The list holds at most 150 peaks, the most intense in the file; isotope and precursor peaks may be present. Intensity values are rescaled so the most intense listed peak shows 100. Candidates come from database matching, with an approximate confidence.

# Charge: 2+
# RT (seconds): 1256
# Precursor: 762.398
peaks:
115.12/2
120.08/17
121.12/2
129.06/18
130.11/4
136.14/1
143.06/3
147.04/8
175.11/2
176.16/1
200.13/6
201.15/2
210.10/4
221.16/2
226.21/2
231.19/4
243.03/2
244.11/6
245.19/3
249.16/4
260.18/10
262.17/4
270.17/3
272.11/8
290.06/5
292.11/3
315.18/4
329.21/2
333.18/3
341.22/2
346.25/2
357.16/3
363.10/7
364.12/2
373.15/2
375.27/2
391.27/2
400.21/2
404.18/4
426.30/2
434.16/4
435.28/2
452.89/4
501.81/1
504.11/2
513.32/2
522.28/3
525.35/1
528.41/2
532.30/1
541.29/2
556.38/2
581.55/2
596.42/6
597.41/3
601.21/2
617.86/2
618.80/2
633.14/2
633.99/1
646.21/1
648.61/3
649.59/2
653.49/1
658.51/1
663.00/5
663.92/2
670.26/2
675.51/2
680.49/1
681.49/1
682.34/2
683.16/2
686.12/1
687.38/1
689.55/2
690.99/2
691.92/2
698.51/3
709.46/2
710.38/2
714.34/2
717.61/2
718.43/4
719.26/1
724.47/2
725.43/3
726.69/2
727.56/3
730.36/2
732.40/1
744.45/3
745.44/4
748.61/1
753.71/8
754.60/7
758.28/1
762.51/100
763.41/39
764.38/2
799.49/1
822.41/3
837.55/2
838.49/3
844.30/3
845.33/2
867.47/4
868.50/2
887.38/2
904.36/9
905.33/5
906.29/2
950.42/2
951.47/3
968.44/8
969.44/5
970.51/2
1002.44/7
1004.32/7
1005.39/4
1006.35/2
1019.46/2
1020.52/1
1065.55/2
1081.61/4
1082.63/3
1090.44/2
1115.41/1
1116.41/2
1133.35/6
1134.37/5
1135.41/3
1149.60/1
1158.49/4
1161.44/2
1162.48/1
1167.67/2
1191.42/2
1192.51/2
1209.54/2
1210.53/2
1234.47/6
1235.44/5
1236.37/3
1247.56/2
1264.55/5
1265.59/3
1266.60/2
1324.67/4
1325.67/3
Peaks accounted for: y1 +K at 147.04, y2 +L at 260.18, y3 +D at 375.27, y4 +F at 522.28, y7 +CNK at 867.47, y8 +T at 968.44, y9 +L at 1081.61, y9^2 at 541.29, y10 +Q at 1209.54, y11 +D at 1324.67, b2 +AK at 200.13, b3 +D at 315.18, b5 +QL at 556.38, b9 at 1002.44, b9^2 at 501.81, b10 +F at 1149.60, b11 +D at 1264.55, y1-18 at 129.06, y3-18 at 357.16, y8-18 at 950.42, y9-18^2 at 532.30, y10-17 at 1192.51, b11-17 at 1247.56, parent-18^2 at 753.71, F immonium at 120.08, y7 iso1 at 868.50, y8 iso1 at 969.44, y9 iso1 at 1082.63, y10 iso1 at 1210.53, b11 iso1 at 1265.59, y11 iso1 at 1325.67
Putative peptide: AKDQLTCNKFDLK
Posterior probability: 0.99
Alternatives: none
Mods: none
Chemical formula: C66H110N18O21S
Theoretical neutral mass: 1522.7814 Da
Protein: Complement C3 (C3, P01024)
Protein positions: 1352-1364
Species: Homo sapiens
Neutral mass: 1522.781 Da
Order not shown by the fragments: A1-K2, C7-K9

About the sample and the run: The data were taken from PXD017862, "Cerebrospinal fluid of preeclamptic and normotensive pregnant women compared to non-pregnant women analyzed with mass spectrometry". The sample is from Homo sapiens. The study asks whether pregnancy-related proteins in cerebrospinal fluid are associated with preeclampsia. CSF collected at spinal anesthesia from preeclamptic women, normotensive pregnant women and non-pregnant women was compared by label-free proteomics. Protease for the digest: trypsin. MS instrument: Orbitrap Fusion Lumos | fragmentation: HCD. Low-resolution MS/MS; allow 0.5 m/z on fragment masses.